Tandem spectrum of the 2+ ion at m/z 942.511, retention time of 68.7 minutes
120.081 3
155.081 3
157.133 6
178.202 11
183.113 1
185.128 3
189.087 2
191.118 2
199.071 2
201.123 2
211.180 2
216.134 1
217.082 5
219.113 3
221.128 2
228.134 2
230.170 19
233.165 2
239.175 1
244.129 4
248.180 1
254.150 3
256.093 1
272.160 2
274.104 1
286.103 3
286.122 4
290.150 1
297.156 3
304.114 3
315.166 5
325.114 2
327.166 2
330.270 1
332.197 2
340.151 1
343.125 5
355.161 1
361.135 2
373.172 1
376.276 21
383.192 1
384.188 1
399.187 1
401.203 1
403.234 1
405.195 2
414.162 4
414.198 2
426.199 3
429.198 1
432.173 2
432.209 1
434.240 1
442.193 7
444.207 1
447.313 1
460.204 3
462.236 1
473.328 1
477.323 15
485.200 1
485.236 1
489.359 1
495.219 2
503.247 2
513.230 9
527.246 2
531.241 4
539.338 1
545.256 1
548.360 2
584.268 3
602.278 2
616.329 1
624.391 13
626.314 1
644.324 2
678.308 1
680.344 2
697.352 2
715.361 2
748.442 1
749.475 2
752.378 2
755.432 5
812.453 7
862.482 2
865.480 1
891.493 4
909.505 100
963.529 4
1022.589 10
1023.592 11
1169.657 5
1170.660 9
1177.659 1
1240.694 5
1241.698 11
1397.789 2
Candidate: AISESGVAFIPGMFTK(tmt), 0.99
Molecular formula: C84[13C]4H139N18[15N]O24S
Calculated mass: 1883.0066 Da
Backbone bonds with an ion: 13 of 15
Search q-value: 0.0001
Protein: Carboxylesterase 1F (Ces1f, Q91WU0)
Location: 243-258
Organism: Mus musculus
Peak identities: 120.081 = Imm-F, 155.081 = PG internal, 157.133 = a2, 183.113 = IS-H2O internal, 185.128 = b2, 189.087 = SE-CO internal, 191.118 = AF-CO internal, 199.071 = SE-H2O internal, 201.123 = IS internal, 217.082 = SE internal, 219.113 = AF internal, 228.134 = GVA internal, 230.170 = tag ion, 244.129 = SGV internal, 254.150 = b3-H2O, 256.093 = ESG-H2O internal, 272.160 = b3, 274.104 = ESG internal, 286.103 = SES-H2O internal, 286.122 = PGM internal, 304.114 = SES internal, 315.166 = SGVA internal, 332.197 = AFI internal, 361.135 = SESG internal, 373.172 = ESGV internal, 376.276 = y1, 383.192 = b4-H2O, 401.203 = b4, 477.323 = y2, 527.246 = b6-H2O, 545.256 = b6, 616.329 = a7, 624.391 = y3, 626.314 = b7-H2O, 644.324 = b7, 697.352 = b8-H2O, 715.361 = b8, 755.432 = y4, 812.453 = y5, 891.493 = y6-H2O, 909.505 = y6, 1022.589 = y7, 1023.592 = y7 M+1, 1169.657 = y8, 1240.694 = y9

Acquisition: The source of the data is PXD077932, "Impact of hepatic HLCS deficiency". Source species: Mus musculus. Experimental condition: run type: fraction series; material: liver; genotype: Hlcs floxed; time: 24 h fasted; tmt mix: eGFP-injected control and iCre-injected Hlcs liver knockout; fraction: 9. Proteolysis: trypsin. Acquisition: HCD on Orbitrap Fusion Lumos.